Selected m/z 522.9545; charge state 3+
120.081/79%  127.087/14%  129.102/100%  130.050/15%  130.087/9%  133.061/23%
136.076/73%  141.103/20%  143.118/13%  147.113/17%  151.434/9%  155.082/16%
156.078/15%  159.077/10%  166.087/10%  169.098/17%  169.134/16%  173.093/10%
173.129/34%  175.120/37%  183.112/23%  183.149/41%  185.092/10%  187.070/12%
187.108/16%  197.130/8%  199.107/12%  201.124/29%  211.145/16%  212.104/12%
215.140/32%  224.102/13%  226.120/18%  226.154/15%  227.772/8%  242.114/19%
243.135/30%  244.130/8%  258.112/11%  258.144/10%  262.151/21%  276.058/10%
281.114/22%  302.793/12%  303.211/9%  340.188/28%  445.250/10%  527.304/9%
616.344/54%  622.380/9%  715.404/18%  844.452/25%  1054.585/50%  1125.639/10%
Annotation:
175.120 y(1) +R
262.151 y(2) +S
616.344 y(5) +PKE
715.404 y(6) +V
844.452 y(7) +E
1054.585 y(9) +PI
1125.639 y(10) +A
201.124 b(2) +IS
183.112 b(2)-H2O
173.129 a(2)
224.102 int SGP-H2O
226.120 int GPA
242.114 int SGP
340.188 int PIE
Best candidate: ISSGPAPIEVPKESR (99%)
PTMs: none
Elemental formula: C68H115N19O23
Calculated mass: 1565.8413 Da
Error: +0.2 ppm
Matched intensity: 32%
Cleavages seen: 8 of 14
Order not fixed by the main ion series: I1-S2, S3-P5, P7-I8, P11-E13

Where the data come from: Trypsin shaving of the conidial surface of four Aspergillus species (A. fumigatus, A. fischeri, A. oerlinghausenensis, A. lentulus) in resting and swollen (4 h germinated) conidia. The aim is to find surface proteins unique to A. fumigatus. Three biological replicates per species. Sample details: material: conidial surface peptides (trypsin shaving); medium: potato dextrose agar. The digestion used trypsin. Spectrometer: Q Exactive HF.